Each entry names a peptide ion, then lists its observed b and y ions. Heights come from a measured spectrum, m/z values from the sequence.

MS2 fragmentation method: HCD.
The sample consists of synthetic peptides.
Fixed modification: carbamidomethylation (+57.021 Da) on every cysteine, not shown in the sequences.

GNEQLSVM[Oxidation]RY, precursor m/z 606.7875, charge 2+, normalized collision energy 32
172.072 33 b2
182.081 3 y1
301.114 32 b3
336.163 1 y5²⁺
338.182 14 y2
429.173 7 b4
485.218 26 y3
542.257 2 b5
584.286 24 y4
671.318 100 y5
784.402 59 y6
912.461 23 y7
1041.503 6 y8

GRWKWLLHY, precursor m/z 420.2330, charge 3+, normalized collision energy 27
182.081 51 y1
214.130 41 b2
264.656 10 b4²⁺
319.140 69 y2
357.695 64 b5²⁺
366.197 10 y5²⁺
400.209 18 b3
414.237 21 b6²⁺
432.224 36 y3
470.779 18 b7²⁺
528.304 92 b4
539.309 100 b8²⁺
545.308 59 y4
714.383 10 b5
731.388 33 y5
827.468 8 b6
940.552 10 b7

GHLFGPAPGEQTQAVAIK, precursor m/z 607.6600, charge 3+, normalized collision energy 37
147.113 58 y1
195.088 92 b2
260.197 26 y2
305.161 10 b6²⁺
308.172 100 b3
331.234 55 y3
340.679 2 b7²⁺
365.727 2 y7²⁺
389.206 2 b8²⁺
430.302 24 y4
455.240 24 b4
501.340 31 y5
512.262 80 b5
571.314 28 y11²⁺
609.314 9 b6
629.398 20 y6
680.352 94 b7
696.339 4 b14²⁺
730.446 42 y7
834.426 7 b9
858.504 19 y8
963.468 7 b10
987.547 11 y9
1044.568 24 y10
1091.527 3 b11
1141.621 8 y11
1212.658 2 y12

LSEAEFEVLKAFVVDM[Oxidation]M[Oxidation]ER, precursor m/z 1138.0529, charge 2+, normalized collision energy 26
175.119 28 y1
530.246 28 b5
598.232 100 y4
629.302 8 y10²⁺
677.314 14 b6
713.259 57 y5
806.357 42 b7
812.328 56 y6
873.434 30 y14²⁺
905.425 97 b8
911.396 45 y7
973.474 28 y16²⁺
1018.509 61 b9
1058.464 98 y8
1146.604 30 b10
1217.641 80 b11
1257.597 93 y10
1364.710 31 b12
1370.681 49 y11
1463.778 22 b13
1469.749 22 y12
1598.792 8 y13
1677.873 11 b15

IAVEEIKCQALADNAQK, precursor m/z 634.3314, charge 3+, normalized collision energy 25
147.113 8 y1
185.128 45 b2
284.197 10 b3
380.203 8 y7²⁺
413.239 8 b4
460.251 8 y4
536.279 12 b9²⁺
542.282 8 b5
571.797 15 b10²⁺
575.278 12 y5
623.814 12 y11²⁺
628.339 10 b11²⁺
646.315 38 y6
655.366 10 b6
680.356 18 y12²⁺
744.877 32 y13²⁺
759.400 27 y7
809.399 70 y14²⁺
830.437 10 y8
858.933 100 y15²⁺
894.451 43 y16²⁺
1142.587 2 b10

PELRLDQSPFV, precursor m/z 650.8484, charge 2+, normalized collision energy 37
118.086 9 y1
227.103 17 b2
265.155 39 y2
362.207 39 y3
362.703 16 b6²⁺
426.732 25 b7²⁺
470.248 33 b8²⁺
496.288 17 b4
518.775 20 b9²⁺
724.399 66 b6
852.457 38 b7
939.489 100 b8
1074.594 14 y9
1183.611 9 b10

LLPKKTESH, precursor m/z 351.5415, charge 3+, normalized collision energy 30
156.077 40 y1
227.175 9 b2
243.109 24 y2
301.151 3 y5²⁺
365.198 21 y6²⁺
372.151 9 y3
413.725 100 y7²⁺
470.267 5 y8²⁺
473.199 28 y4
601.294 56 y5
729.389 24 y6

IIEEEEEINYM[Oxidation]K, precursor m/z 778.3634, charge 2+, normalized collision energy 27
147.113 7 y1
227.175 75 b2
294.148 16 y2
356.218 19 b3
457.212 20 y3
485.261 10 b4
536.237 1 y8²⁺
571.254 50 y4
600.758 1 y9²⁺
614.303 7 b5
665.279 5 y10²⁺
684.339 23 y5
721.821 8 y11²⁺
743.346 7 b6
813.381 27 y6
872.388 13 b7
942.424 35 y7
985.472 3 b8
1071.466 36 y8
1099.515 2 b9
1200.509 43 y9
1262.579 2 b10
1329.552 100 y10
1442.635 9 y11

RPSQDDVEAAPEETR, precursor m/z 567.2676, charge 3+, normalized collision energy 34
175.119 9 y1
254.161 10 b2
276.167 21 y2
316.156 40 y5²⁺
350.156 8 b6²⁺
399.691 6 b7²⁺
405.209 11 y3
464.212 11 b8²⁺
469.252 2 b4
499.731 4 b9²⁺
534.252 15 y4
535.249 4 b10²⁺
584.279 9 b5
631.305 100 y5
699.306 79 b6
702.342 20 y6
773.379 29 y7
798.374 30 b7
902.421 13 y8
927.417 39 b8
998.454 16 b9
1069.491 7 b10

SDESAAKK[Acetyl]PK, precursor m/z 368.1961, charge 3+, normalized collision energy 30
147.113 100 y1
203.066 48 b2
244.166 77 y2
307.205 23 y5²⁺
342.724 59 y6²⁺
386.240 86 y7²⁺
414.271 88 y3
450.761 42 y8²⁺
508.275 40 y9²⁺
542.366 44 y4
613.403 78 y5
684.440 44 y6
771.472 21 y7